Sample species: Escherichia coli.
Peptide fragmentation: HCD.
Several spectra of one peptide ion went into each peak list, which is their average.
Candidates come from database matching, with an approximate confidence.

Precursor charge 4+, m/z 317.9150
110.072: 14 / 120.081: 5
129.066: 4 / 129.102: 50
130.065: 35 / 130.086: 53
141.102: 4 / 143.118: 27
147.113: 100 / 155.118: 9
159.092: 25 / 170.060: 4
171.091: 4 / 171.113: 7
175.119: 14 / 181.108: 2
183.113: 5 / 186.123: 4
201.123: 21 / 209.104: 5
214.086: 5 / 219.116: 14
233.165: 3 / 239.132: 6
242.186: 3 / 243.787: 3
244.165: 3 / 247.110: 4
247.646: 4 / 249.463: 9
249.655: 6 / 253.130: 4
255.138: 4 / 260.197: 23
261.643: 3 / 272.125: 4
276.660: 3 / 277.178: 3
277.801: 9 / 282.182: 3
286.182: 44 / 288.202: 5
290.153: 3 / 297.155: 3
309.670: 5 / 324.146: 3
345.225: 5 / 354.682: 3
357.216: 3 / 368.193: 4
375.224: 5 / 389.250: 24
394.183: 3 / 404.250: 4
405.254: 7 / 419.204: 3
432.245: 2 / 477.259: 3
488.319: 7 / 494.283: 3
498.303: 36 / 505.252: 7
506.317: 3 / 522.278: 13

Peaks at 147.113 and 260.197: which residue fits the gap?
Taking the difference yields 113.084, in agreement with leucine or isoleucine (L/I), residue mass 113.084.

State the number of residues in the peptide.
11 residues long.

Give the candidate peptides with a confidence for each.
KGQAHWEGDIK [0.99]

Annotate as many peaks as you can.
y1	147.113
y2	260.197
y3	375.224
y4	432.245
b2	186.123
b5	522.278
b5^2+	261.643
b6^2+	354.682
b7^2+	419.204
y1-H2O	129.102
y1-NH3	130.086
y2-H2O	242.186
y3-H2O	357.216
b3-NH3	297.155
b4-NH3	368.193
b5-NH3	505.252
b5-NH3^2+	253.130
a5	494.283
int AH-CO	181.108
int AH	209.104
int HW	324.146
int GQAH	394.183
H immonium	110.072
W immonium	159.092

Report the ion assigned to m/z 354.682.
The signal at m/z 354.682 corresponds to b6^2+, namely the first 6 residues (KGQAHW), charge 2+.

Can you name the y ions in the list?
y1, y2, y3 and y4.

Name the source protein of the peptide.
Peroxiredoxin OsmC (osmC, P0C0L2), residues 6 to 16.

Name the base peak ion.
The m/z 147.113 peak is y1, meaning the last residue (K), charge 1+.